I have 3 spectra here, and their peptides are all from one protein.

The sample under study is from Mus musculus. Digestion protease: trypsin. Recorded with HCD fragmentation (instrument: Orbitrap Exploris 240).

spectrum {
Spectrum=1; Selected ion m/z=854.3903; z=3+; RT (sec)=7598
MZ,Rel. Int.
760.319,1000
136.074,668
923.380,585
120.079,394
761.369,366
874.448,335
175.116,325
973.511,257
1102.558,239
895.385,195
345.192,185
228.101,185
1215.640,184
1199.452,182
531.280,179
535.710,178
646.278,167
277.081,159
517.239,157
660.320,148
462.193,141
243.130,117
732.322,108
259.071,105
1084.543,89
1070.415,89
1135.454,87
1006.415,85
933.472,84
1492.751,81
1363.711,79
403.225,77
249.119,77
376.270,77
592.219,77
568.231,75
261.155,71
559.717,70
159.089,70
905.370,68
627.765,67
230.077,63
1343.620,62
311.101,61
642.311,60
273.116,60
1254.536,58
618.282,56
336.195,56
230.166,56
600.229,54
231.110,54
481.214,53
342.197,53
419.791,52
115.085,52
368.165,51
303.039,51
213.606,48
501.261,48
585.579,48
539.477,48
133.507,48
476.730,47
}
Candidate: [TMT6plex]-N[Deamidated]GDENYM[Oxidation]EFLEVLTEQLDR
Reliability: secure, 99%
Not ruled out: none close
Interpreted peaks: [(175.116, "y1"), (403.225, "y3"), (531.280, "y4"), (660.320, "y5"), (761.369, "y6"), (874.448, "y7"), (973.511, "y8"), (1102.558, "y9"), (1215.640, "y10"), (345.192, "b1"), (517.239, "b3"), (646.278, "b4"), (760.319, "b5"), (923.380, "b6"), (1070.415, "b7"), (1199.452, "b8"), (273.116, "y2-17"), (642.311, "y5-18"), (1084.543, "y9-18"), (905.370, "b6-18"), (1006.415, "b7-64"), (1135.454, "b8-64"), (618.282, "a4"), (732.322, "a5"), (895.385, "a6"), (243.130, "internal-LE"), (259.071, "internal-M[Oxidation]E-18"), (261.155, "internal-FL"), (277.081, "internal-M[Oxidation]E"), (311.101, "internal-YM[Oxidation]"), (342.197, "internal-LEV"), (120.079, "imm(F)"), (136.074, "imm(Y)"), (230.166, "intact tag")]

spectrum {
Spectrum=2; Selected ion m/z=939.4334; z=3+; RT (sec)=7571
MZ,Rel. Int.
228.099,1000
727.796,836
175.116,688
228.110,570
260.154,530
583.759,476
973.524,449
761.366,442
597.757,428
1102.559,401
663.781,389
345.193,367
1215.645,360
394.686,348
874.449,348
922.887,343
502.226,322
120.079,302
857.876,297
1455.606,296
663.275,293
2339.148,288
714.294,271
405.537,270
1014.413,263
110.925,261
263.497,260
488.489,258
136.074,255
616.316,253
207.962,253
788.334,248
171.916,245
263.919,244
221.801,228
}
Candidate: [TMT6plex]-N[Deamidated]RN[Deamidated]GDENYMEFLEVLTEQLDR
Reliability: secure, 99%
Not ruled out: none close
Interpreted peaks: [(175.116, "y1"), (761.366, "y6"), (874.449, "y7"), (973.524, "y8"), (1102.559, "y9"), (1215.645, "y10"), (345.193, "b1"), (616.316, "b3"), (394.686, "b5^2+"), (597.757, "b8^2+"), (663.275, "b9^2+"), (727.796, "b10^2+"), (857.876, "b12^2+"), (1014.413, "b7-17"), (120.079, "imm(F)"), (136.074, "imm(Y)"), (663.781, "b9^2+ M+1")]

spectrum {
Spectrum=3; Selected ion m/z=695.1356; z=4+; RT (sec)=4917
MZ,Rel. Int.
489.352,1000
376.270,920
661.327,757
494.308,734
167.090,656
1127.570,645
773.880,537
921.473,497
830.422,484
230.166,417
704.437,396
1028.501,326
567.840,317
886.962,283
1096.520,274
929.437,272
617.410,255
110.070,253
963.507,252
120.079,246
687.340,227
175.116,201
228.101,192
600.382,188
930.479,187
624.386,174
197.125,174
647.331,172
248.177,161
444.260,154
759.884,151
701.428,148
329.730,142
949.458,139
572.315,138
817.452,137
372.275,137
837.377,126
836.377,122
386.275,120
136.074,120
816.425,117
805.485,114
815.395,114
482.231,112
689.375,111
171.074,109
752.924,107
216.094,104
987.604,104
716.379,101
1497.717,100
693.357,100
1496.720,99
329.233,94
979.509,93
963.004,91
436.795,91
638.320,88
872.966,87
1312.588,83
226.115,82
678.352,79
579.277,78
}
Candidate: [TMT6plex]-VDQDQNVVH[Carbamidomethyl]PQLLSLTSQLK[TMT6plex]
Reliability: probable, 90%
Not ruled out: none close
Interpreted peaks: [(376.270, "y1"), (489.352, "y2"), (617.410, "y3"), (704.437, "y4"), (805.485, "y5"), (329.233, "b1"), (444.260, "b2"), (572.315, "b3"), (687.340, "b4"), (815.395, "b5"), (929.437, "b6"), (1028.501, "b7"), (1127.570, "b8"), (661.327, "b9^2+"), (773.880, "b11^2+"), (830.422, "b12^2+"), (886.962, "b13^2+"), (930.479, "b14^2+"), (600.382, "y3-17"), (921.473, "b14-18^2+"), (216.094, "internal-SQ"), (226.115, "internal-PQ"), (110.070, "imm(H)"), (230.166, "intact tag")]

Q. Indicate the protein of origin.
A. Solute carrier family 12 member 5 (Slc12a5, Q91V14).

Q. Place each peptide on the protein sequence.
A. VDQDQNVVHPQLLSLTSQLK (703-722), NRNGDENYMEFLEVLTEQLDR (1102-1122), NGDENYMEFLEVLTEQLDR (1104-1122).

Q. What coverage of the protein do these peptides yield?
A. Together they cover 41 out of 1138 residues (4%).